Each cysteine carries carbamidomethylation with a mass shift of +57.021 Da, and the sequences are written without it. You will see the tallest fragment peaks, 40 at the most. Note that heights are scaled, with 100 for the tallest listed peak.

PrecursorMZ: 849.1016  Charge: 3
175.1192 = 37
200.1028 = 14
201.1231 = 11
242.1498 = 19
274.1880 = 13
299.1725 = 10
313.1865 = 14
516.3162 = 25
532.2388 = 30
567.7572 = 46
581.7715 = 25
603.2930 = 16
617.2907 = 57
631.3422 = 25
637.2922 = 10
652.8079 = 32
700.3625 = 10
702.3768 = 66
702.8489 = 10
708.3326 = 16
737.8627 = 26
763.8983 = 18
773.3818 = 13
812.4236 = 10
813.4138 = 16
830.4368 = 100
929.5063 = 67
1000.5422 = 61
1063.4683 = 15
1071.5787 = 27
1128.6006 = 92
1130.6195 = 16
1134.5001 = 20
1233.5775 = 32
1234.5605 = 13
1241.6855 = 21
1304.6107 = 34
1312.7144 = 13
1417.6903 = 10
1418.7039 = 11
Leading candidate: APSTDVHPEEAVALGAAVQADELVR
Probability: 0.99
Modifications: none; Calculated mass: 2544.2820 Da; Precursor mass error: +0.4 ppm; Intensity explained: 89%; Cleavages seen: 15 of 24; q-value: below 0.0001; Neutral mass: 2544.283 Da; Order not shown by the fragments: A1-H7, P8-E10, E22-L23
Annotation:
175.1192 = 37 [y1]
200.1028 = 14 [internal-QA]
201.1231 = 11 [n/a]
242.1498 = 19 [internal-AVA]
274.1880 = 13 [y2]
299.1725 = 10 [internal-AVQ]
313.1865 = 14 [internal-ALGA]
516.3162 = 25 [y4]
532.2388 = 30 [b10^2+]
567.7572 = 46 [b11^2+]
581.7715 = 25 [n/a]
603.2930 = 16 [n/a]
617.2907 = 57 [b12^2+]
631.3422 = 25 [y5]
637.2922 = 10 [internal-PSTDVH]
652.8079 = 32 [b13^2+]
700.3625 = 10 [n/a]
702.3768 = 66 [y6]
702.8489 = 10 [n/a]
708.3326 = 16 [b7]
737.8627 = 26 [b15^2+]
763.8983 = 18 [n/a]
773.3818 = 13 [b16^2+]
812.4236 = 10 [y7-H2O]
813.4138 = 16 [y7-NH3]
830.4368 = 100 [y7]
929.5063 = 67 [y8]
1000.5422 = 61 [y9]
1063.4683 = 15 [b10]
1071.5787 = 27 [y10]
1128.6006 = 92 [y11]
1130.6195 = 16 [n/a]
1134.5001 = 20 [b11]
1233.5775 = 32 [b12]
1234.5605 = 13 [n/a]
1241.6855 = 21 [y12]
1304.6107 = 34 [b13]
1312.7144 = 13 [y13]
1417.6903 = 10 [b14]
1418.7039 = 11 [b14 M+1]

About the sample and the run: The sample was taken from Myxococcus xanthus DK 1622. Recorded for this sample: strain: DK1622 derivative. The digesting enzyme was trypsin. The peptides were measured on Q Exactive.